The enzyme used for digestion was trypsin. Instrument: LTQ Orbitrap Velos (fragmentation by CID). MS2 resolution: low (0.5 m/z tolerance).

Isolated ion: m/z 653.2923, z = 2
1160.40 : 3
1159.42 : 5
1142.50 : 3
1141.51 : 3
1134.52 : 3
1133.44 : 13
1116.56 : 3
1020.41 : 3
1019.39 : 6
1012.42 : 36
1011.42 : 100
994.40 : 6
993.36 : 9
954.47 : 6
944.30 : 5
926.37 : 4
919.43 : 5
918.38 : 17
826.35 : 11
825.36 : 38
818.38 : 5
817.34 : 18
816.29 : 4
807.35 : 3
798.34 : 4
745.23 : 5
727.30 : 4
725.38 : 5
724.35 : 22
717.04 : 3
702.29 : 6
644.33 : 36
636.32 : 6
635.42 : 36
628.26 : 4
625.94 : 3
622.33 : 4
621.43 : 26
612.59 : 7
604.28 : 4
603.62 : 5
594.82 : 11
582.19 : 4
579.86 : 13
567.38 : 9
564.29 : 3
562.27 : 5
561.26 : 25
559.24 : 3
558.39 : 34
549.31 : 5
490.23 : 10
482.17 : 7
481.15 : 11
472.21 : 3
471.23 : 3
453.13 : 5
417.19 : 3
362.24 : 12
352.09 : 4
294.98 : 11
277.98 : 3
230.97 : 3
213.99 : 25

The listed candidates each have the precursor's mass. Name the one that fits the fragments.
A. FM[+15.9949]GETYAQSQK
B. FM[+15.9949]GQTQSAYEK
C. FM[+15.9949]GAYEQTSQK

Candidate A, FM[+15.9949]GETYAQSQK. Matched b and y ion counts: 16 for A, 8 for B and 8 for C.

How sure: high, 99%
Assignments: 1011.42 is y9 | 825.36 is y7 | 1012.42 is y9 isotope | 644.33 is parent-18^2 | 561.26 is y5 | 724.35 is y6 | 579.86 is y10^2 | 362.24 is y3 | 481.15 is b4 | 294.98 is b2 | 826.35 is y7 isotope | 490.23 is y4 | 993.36 is y9-18 | 954.47 is y8 | 725.38 is y6 isotope | 562.27 is y5 isotope | 453.13 is a4 | 944.30 is b8 | 745.23 is b6 | 1159.42 is b10 | 798.34 is b7-18 | 582.19 is b5 | 816.29 is b7 | 926.37 is b8-18 | 727.30 is b6-18 | 352.09 is b3 | 1142.50 is b10-17 | 807.35 is y7-18 | 564.29 is b5-18 | 472.21 is y4-18 | 1160.40 is b10 isotope